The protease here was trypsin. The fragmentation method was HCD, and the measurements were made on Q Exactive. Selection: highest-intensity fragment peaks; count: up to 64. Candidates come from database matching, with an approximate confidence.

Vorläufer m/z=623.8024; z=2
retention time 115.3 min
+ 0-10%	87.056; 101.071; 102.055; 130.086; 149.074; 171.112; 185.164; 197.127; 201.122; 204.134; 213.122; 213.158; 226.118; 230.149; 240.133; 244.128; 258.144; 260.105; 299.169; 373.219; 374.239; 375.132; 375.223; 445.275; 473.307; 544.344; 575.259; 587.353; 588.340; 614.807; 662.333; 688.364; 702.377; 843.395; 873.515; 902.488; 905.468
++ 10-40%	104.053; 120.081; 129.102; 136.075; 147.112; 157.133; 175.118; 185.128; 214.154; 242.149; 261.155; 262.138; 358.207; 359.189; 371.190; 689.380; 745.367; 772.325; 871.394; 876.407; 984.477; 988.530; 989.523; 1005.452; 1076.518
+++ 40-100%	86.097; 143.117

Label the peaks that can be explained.
mz,ion
147.112,y1 +K
262.138,y2 +D
359.189,y3 +P
575.259,y5 +TD
745.367,y7 +GI
876.407,y8 +M
1005.452,y9 +E
171.112,b1 +(cam)-L
242.149,b2 +A
371.190,b3 +E
129.102,y1-H2O
130.086,y1-NH3
244.128,y2-H2O
143.117,a1
214.154,a2
86.097,imm(L/I)
102.055,imm(E)
104.053,imm(M)

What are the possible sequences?
(cam)-LAEMGITDPDK, 85% / something else, 15%

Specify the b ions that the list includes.
b1, b2 and b3.